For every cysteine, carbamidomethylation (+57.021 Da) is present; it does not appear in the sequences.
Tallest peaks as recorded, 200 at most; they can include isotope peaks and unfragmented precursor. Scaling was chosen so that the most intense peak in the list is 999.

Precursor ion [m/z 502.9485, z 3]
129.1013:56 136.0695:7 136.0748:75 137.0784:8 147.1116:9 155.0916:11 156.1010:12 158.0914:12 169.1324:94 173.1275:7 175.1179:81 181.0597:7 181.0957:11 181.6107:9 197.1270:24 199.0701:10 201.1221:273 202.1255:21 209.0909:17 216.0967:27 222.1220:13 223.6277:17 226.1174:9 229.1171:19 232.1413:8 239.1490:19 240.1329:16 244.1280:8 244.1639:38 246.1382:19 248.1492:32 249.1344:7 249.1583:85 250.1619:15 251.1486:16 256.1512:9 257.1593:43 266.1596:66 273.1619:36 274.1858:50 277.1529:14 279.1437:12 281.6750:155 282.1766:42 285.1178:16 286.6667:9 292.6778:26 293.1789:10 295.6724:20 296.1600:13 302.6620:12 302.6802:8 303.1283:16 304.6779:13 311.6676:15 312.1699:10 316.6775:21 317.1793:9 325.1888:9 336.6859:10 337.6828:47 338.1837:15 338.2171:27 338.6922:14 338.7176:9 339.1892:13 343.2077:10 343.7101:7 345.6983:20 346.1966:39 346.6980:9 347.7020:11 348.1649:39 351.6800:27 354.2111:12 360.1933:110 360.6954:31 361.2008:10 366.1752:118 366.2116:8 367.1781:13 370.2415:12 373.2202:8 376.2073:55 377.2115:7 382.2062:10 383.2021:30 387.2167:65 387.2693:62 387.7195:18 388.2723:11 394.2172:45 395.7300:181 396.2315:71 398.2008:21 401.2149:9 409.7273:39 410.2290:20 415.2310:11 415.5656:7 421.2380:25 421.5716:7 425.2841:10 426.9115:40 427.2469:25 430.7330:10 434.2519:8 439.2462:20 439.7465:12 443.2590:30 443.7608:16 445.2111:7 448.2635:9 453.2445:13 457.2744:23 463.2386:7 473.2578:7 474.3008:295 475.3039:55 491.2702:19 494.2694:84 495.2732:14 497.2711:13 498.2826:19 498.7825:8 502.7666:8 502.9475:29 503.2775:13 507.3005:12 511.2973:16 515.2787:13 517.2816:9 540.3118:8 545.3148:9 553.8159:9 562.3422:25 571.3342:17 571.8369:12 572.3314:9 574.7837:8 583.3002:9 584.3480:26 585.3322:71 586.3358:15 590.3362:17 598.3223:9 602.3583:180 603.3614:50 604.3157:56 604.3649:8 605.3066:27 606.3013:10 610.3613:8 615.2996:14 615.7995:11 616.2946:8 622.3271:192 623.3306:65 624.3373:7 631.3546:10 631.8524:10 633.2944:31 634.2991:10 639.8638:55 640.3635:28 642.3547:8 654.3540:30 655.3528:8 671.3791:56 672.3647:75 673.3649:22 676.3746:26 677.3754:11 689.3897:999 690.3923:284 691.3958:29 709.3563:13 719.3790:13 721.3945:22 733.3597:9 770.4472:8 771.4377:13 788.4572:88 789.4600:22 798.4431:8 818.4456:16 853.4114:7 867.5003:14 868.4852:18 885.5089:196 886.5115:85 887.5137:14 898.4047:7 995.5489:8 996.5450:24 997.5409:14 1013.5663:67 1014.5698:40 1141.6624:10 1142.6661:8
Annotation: 689.3897 y6, 474.3008 y4, 690.3923 y6+i, 201.1221 a2, 885.5089 y8, 622.3271 b5, 602.3583 y5, 366.1752 b3, 360.1933 b6^2, 169.1324 int PV-CO, 788.4572 y7, 886.5115 y8+i, 494.2694 b4, 175.1179 y1, 672.3647 y6-NH3, 585.3322 y5-NH3, 1013.5663 y9, 266.1596 int HK, 623.3306 b5+i, 387.2693 y3, 604.3157 b5-H2O, 671.3791 y6-H2O, 639.8638 y11^2, 475.3039 y4+i, 603.3614 y5+i, 274.1858 y2, 394.2172 int HKQ, 257.1593 y2-NH3, 1014.5698 y9+i, 426.9115 y11^3, 409.7273 b7^2, 348.1649 b3-H2O, 360.6954 b6^2+i, 443.2590 y8^2, 691.3958 y6+2i, 502.9475 precursor^3, 640.3635 y11^2+i, 351.6800 b6-NH3^2, 216.0967 int SQ, 605.3066 b5-NH3, 292.6778 y5-H2O^2, 584.3480 y5-H2O, 427.2469 y11^3+i, 996.5450 y9-NH3, 197.1270 int PV, 457.2744 y4-NH3, 673.3649 y6-NH3+i, 789.4600 y7+i, 202.1255 a2+i, 410.2290 b7^2+i, 498.2826 y9-H2O^2, 491.2702 int HKQP, 229.1171 b2, 868.4852 y8-NH3, 571.3342 y10^2, 303.1283 int SQS, 443.7608 y8^2+i, 251.1486 int IH, 285.1178 int SQS-H2O, 818.4456 b7, 311.6676 b5^2, 586.3358 y5-NH3+i, 495.2732 b4+i, 887.5137 y8+2i, 997.5409 y9-NH3+i, 867.5003 y8-H2O, 503.2775 precursor^3+i, 771.4377 y7-NH3, 453.2445 b8^2, 367.1781 b3+i, 497.2711 precursor-NH3^3, 719.3790 b6, 571.8369 y10^2+i, 302.6620 b5-H2O^2, 354.2111 int KQP, 370.2415 y3-NH3, 507.3005 int IHKQ, 158.0914 y1-NH3, 388.2723 y3+i, 312.1699 b5^2+i, 1141.6624 y10, 631.8524 y11-NH3^2+i, 293.1789 y5-H2O^2+i, 336.6859 y6-NH3^2, 361.2008 b6^2+2i, 631.3546 y11-NH3^2, 401.2149 b7-NH3^2, 226.1174 int QP, 604.3649 y5+2i, 770.4472 y7-H2O, 434.2519 y8-H2O^2, 498.7825 y9-H2O^2+i, 1142.6661 y10+i, 995.5489 y9-H2O, 624.3373 b5+2i
Putative peptide: DIHKQPVSQSLVR
How sure: 99%
Formula: C65H111N21O20
Theoretical neutral mass: 1505.8314 Da
Precursor mass error: -5.1 ppm
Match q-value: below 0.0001
Neutral mass: 1505.824 Da
Stretches of unproven order: D1-I2

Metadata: Protein cleavage by trypsin. Fragmentation was carried out by HCD, with Orbitrap Fusion Lumos as the instrument.